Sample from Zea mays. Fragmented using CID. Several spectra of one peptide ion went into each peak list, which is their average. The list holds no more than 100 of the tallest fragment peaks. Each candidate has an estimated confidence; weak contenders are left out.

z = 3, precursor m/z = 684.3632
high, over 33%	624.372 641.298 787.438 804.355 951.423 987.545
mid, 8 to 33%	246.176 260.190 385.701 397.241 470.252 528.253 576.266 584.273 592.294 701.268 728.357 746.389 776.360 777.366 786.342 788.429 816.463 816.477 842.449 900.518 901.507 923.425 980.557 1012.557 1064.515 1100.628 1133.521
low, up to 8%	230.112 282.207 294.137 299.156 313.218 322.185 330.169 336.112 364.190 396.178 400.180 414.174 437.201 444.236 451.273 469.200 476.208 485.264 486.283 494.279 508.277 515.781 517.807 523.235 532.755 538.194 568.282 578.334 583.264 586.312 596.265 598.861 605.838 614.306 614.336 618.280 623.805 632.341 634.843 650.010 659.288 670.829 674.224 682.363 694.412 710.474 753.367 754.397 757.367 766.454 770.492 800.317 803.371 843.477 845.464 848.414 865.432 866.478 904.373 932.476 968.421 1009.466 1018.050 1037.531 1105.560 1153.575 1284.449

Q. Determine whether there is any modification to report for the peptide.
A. No reportable modification.

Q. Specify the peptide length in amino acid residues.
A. A total of 17 residues.

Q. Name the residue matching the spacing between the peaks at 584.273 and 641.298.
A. Between the peaks lies a gap of 57.025, matching glycine (G), for which the residue mass is 57.021.

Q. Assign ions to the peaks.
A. 260.190: y2; 397.241: y3; 624.372: y5; 787.438: y6; 900.518: y7; 987.545: y8; 494.279: y8++; 1100.628: y9; 865.432: y14++; 322.185: b3; 584.273: b5; 641.298: b6; 804.355: b7; 951.423: b8; 476.208: b8++; 1064.515: b9; 532.755: b9++; 576.266: b10++; 385.701: y6-NH3++; 485.264: y8-H2O++; 786.342: b7-H2O; 1133.521: b10-H2O; 623.805: b11-H2O++; 776.360: a7; 923.425: a8; 336.112: int. DGY; 528.253: int. YNLH; 788.429: y6 iso1; 901.507: y7 iso1

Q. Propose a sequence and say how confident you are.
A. HLAFDGYFISLYNLHLK
P(correct): 99%

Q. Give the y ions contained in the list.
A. y2, y3, y5, y6, y7, y8, y9 and y14.